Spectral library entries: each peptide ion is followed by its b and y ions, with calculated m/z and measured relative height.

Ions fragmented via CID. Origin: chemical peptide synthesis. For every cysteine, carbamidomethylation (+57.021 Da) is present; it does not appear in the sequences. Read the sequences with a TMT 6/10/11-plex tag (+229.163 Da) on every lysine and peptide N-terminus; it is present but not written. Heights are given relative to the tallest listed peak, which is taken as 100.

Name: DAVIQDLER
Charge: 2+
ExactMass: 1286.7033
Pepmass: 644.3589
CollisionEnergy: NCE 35
m_z: [304.162,345.197,416.234,417.246,436.745,515.303,532.273,628.387,660.331,756.445,773.415,871.472,872.484,943.521,984.556,1113.599]
h: [2,21,16,69,1,34,4,22,5,14,15,100,26,28,11,23]
ion: ["y2","b1","b2","y3","y7 2+","b3","y4","b4","y5","b5","y6","b6","y7","y8","b7","b8"]

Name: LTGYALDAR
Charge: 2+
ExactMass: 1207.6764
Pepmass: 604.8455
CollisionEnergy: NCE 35
m_z: [175.119,246.156,343.254,444.302,501.323,545.304,664.387,735.424,765.389,848.508,866.437,963.535,1034.572]
h: [1,66,6,3,2,1,5,6,2,5,8,100,3]
ion: ["y1","y2","b1","b2","b3","y5","b4","b5","y7","b6","y8","b7","b8"]

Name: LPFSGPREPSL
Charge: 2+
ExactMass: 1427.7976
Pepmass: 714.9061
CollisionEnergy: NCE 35
m_z: [316.187,343.254,492.795,543.783,557.316,587.375,605.843,649.359,674.407,698.383,731.429,755.405,842.437,989.505,1086.558]
h: [2,25,7,12,12,3,2,6,4,2,3,4,5,2,100]
ion: ["y3","b1","b7 2+","y10 2+","b8 2+","b3","b9 2+","b10 2+","b4","y6","b5","y7","y8","y9","y10"]

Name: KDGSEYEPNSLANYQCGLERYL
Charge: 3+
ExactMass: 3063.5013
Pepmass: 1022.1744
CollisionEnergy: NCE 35
m_z: [351.731,380.242,423.758,451.266,488.279,569.811,580.309,587.428,601.287,634.332,682.859,693.393,702.455,739.880,750.414,759.477,783.396,793.885,839.938,846.509,875.457,899.433,910.445,932.478,963.954,975.551,1038.504,1078.039,1110.007,1138.615,1158.054,1186.565,1201.567,1239.547,1243.107,1267.657,1307.628,1315.610,1385.679,1386.647,1467.211,1478.753,1499.731,1565.785,1586.763,1678.869,1700.806,1749.906,1797.859,1926.901]
h: [20,1,5,12,30,32,15,5,2,74,18,5,25,25,26,2,50,2,42,5,62,42,44,62,5,17,29,26,2,19,5,6,33,11,13,100,16,49,4,63,1,5,10,2,8,3,4,3,25,2]
ion: ["b2 2+","b3 2+","b4 2+","y3","b5 2+","b6 2+","y4","b1","y9 2+","b7 2+","b8 2+","y5","b2","b9 2+","y6","b3","b10 2+","y13 2+","b11 2+","b4","b12 2+","y15 2+","y7","b13 2+","y16 2+","b5","y8","b15 2+","y18 2+","b6","b16 2+","b17 2+","y9","y21 2+","b18 2+","b7","b19 2+","y10","b20 2+","y11","b21 2+","b9","y12","b10","y13","b11","y14","b12","y15","y16"]

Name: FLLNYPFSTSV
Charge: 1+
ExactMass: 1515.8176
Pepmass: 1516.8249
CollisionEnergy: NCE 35
m_z: [490.323,603.407,637.319,717.450,800.383,880.513,977.566,1027.510,1124.634,1140.594,1211.666,1312.714,1399.746]
h: [12,19,6,54,5,100,3,1,21,2,21,20,16]
ion: ["b2","b3","y6","b4","y7","b5","b6","y9","b7","y10","b8","b9","b10"]

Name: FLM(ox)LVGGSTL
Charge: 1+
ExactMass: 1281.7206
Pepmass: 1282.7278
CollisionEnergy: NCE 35
m_z: [377.239,490.323,637.358,646.377,750.442,793.412,849.511,906.496,963.553,1050.586,1151.633]
h: [7,24,30,1,46,2,100,34,29,58,44]
ion: ["b1","b2","b3","y7","b4","y8","b5","y9","b7","b8","b9"]

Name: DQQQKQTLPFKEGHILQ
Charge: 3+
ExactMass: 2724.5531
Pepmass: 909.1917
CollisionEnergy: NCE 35
m_z: [345.197,543.819,567.325,601.314,607.848,649.377,658.372,696.367,705.919,714.914,729.373,756.443,763.441,820.472,836.975,999.101,1015.604,1053.625,1063.130,1080.125,1086.631,1108.636,1127.160,1177.165,1191.189,1200.694,1214.689,1233.707,1290.249,1297.747,1315.737,1410.831,1428.821]
h: [19,16,3,9,28,28,41,6,22,100,9,3,9,6,22,9,19,9,6,37,3,16,3,16,19,6,6,9,9,56,6,6,12]
ion: ["b1","b5 2+","y5","b3","b6 2+","y9 2+","b7 2+","y6","y10 2+","b8 2+","b4","y11 2+","b9 2+","y12 2+","b10 2+","y13 2+","b11 2+","y7","y14 2+","b12 2+","b5","b13 2+","y15 2+","b14 2+","y16 2+","y8","b6","b15 2+","b16 2+","y9","b7","y10","b8"]

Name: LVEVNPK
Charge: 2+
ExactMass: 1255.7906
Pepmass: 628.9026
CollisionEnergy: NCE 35
m_z: [343.254,376.276,442.323,473.328,571.365,587.371,670.434,686.440,784.477,815.482,881.529,914.551]
h: [43,22,32,100,63,31,36,38,69,39,3,52]
ion: ["b1","y1","b2","y2","b3","y3","b4","y4","b5","y5","b6","y6"]

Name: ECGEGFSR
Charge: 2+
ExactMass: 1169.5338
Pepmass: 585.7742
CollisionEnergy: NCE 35
m_z: [175.119,262.151,359.213,409.219,466.241,519.243,576.265,595.283,652.305,705.307,762.329,812.336,909.397,996.429]
h: [7,3,24,2,100,16,32,3,14,97,49,41,46,31]
ion: ["y1","y2","b1","y3","y4","b2","b3","y5","y6","b4","b5","y7","b6","b7"]

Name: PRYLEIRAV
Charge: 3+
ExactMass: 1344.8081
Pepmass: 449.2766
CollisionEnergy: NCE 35
m_z: [323.697,345.224,380.239,444.761,458.309,501.303,587.351,700.435]
h: [14,14,57,43,100,43,86,43]
ion: ["b3 2+","y3","b4 2+","b5 2+","y4","b6 2+","y5","y6"]